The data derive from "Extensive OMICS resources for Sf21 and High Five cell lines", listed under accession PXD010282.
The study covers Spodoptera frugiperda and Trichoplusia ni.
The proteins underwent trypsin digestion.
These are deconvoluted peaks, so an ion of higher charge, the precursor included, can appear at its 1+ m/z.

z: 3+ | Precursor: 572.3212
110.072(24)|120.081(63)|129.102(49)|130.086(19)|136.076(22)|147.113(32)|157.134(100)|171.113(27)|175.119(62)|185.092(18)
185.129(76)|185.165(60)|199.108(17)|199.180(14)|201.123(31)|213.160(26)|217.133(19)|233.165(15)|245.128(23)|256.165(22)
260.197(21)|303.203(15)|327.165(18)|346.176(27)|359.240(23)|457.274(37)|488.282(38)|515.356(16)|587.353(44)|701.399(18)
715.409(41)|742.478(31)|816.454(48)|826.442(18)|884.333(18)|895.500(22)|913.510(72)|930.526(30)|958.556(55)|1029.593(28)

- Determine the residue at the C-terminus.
  Arginine, symbol R.

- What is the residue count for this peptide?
  Its length is 15 residues.

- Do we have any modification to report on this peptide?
  No.

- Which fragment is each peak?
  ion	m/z
y1	175.119
y3	359.240
y4	488.282
y5	587.353
y6	715.409
y7	816.454
y8	913.510
b4	457.274
b6	701.399
y8-H2O	895.500
b3-NH3	327.165
int PFT	346.176
imm(F)	120.081

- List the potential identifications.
  KNTIPFTPTQVEAIR
Posterior probability: 0.99